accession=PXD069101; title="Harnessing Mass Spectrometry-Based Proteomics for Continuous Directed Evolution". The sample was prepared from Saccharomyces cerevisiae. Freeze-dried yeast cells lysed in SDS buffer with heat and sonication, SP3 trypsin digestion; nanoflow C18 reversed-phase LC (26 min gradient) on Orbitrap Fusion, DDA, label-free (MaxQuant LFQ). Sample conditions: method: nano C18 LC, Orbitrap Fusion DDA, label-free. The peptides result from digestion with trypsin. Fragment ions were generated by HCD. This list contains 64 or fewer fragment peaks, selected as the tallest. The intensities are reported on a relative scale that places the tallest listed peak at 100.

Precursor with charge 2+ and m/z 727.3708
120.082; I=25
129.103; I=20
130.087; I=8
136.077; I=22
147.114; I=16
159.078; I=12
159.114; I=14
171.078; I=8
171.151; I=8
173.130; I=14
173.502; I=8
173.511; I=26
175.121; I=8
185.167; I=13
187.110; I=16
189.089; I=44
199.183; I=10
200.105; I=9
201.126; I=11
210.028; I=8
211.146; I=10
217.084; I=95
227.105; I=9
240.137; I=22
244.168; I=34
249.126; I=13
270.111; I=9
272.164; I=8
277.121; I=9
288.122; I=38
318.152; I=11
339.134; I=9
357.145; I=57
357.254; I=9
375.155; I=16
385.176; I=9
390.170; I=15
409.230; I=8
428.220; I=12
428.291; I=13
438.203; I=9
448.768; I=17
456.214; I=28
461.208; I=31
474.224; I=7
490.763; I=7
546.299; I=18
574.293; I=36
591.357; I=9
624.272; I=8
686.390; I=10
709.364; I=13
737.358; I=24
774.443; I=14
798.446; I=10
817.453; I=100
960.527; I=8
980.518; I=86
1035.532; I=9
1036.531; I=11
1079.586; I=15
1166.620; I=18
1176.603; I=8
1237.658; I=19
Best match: SEASVYPEYALPK
Chance of being right: 99%
Not ruled out: none
Modifications: none; Molecular formula: C67H100N14O22; Monoisotopic mass: 1452.7137 Da; Intensity explained: 67%; Precursor neutral mass: 1452.727 Da; Order taken from the database: S1-E2, P7-E8
Identified fragments: 147.114 is y1; 244.168 is y2; 357.254 is y3; 428.291 is y4; 591.357 is y5; 817.453 is y7; 409.230 is y7^2+; 980.518 is y8; 490.763 is y8^2+; 1079.586 is y9; 1166.620 is y10; 1237.658 is y11; 217.084 is b2; 288.122 is b3; 375.155 is b4; 474.224 is b5; 129.103 is y1-H2O; 130.087 is y1-NH3; 270.111 is b3-H2O; 357.145 is b4-H2O; 456.214 is b5-H2O; 189.089 is a2; 159.078 is internal-AS; 159.114 is internal-SV-CO; 187.110 is internal-SV; 211.146 is internal-LP; 227.105 is internal-PE; 390.170 is internal-YPE; 461.208 is internal-PEYA; 574.293 is internal-PEYAL; 136.077 is immonium Y